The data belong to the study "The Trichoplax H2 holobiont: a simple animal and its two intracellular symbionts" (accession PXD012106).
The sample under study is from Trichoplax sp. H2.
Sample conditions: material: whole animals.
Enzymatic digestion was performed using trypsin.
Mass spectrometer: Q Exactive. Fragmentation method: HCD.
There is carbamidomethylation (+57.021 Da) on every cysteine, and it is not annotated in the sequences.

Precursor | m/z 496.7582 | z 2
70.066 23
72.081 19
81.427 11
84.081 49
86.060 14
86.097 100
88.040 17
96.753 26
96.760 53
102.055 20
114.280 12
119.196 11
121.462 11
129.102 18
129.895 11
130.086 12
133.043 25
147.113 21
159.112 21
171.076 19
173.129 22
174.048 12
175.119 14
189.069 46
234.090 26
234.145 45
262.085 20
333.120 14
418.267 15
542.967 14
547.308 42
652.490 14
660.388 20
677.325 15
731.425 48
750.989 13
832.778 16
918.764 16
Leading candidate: CTALELASK
Probability: 99%
Calculated mass: 991.5008 Da | Precursor error: +1.0 ppm | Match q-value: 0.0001 | Residues the ladder does not order: C1-T2, L6-A7
Fragment assignments: 86.097 is imm. L/I; 84.081 is imm. K-NH3; 731.425 is y7; 234.145 is y2; 547.308 is y5; 234.090 is a2; 133.043 is a1; 147.113 is y1; 262.085 is b2; 660.388 is y6; 102.055 is imm. E; 129.102 is y1-H2O; 418.267 is y4; 333.120 is b3; 130.086 is y1-NH3